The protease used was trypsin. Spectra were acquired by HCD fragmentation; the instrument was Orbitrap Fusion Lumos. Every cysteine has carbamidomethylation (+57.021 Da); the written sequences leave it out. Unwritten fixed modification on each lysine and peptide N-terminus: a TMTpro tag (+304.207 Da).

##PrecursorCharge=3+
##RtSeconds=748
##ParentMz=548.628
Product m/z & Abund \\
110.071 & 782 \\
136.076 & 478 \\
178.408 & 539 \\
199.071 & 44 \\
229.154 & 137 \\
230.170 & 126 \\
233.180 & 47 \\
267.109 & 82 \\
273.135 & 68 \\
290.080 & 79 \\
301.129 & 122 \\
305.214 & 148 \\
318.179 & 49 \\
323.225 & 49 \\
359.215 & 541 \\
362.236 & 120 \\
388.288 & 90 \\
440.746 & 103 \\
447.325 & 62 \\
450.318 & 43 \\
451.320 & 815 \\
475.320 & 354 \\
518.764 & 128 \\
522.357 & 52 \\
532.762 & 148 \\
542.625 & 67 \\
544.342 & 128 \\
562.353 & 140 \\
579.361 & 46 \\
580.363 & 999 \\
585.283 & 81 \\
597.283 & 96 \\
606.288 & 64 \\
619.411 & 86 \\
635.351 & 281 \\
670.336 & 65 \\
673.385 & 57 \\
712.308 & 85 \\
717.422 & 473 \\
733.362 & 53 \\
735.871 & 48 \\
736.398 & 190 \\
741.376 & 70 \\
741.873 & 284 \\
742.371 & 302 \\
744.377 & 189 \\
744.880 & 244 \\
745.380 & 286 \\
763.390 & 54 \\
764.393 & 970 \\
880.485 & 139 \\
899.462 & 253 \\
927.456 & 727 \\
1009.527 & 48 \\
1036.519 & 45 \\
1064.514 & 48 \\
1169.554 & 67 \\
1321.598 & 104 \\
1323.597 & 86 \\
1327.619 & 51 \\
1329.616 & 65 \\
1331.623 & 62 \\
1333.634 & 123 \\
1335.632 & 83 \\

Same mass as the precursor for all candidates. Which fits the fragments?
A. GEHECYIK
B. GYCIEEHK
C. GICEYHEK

Answer: C, GICEYHEK. In terms of matched b and y ions, the counts are 3 for A, 6 for B and 17 for C.

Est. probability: 0.99
Fragment ions: imm. H = 110.071 | imm. Y = 136.076 | int HE = 267.109 | int YH-28 = 273.135 | int CE = 290.080 | int YH = 301.129 | whole tag = 305.214 | y(3)^2+ = 359.215 | b(1) = 362.236 | y(4)^2+ = 440.746 | a(2) = 447.325 | y(1) = 451.320 | b(2) = 475.320 | b(6)^2+ = 532.762 | p-18^3+ = 542.625 | y(2)-18 = 562.353 | y(2) = 580.363 | y(6)^2+ = 585.283 | b(7)^2+ = 597.283 | b(3) = 635.351 | y(3) = 717.422 | a(4) = 736.398 | b(4) = 764.393 | y(4) = 880.485 | a(5) = 899.462 | b(5) = 927.456 | y(5) = 1009.527 | a(6) = 1036.519 | b(6) = 1064.514 | y(6) = 1169.554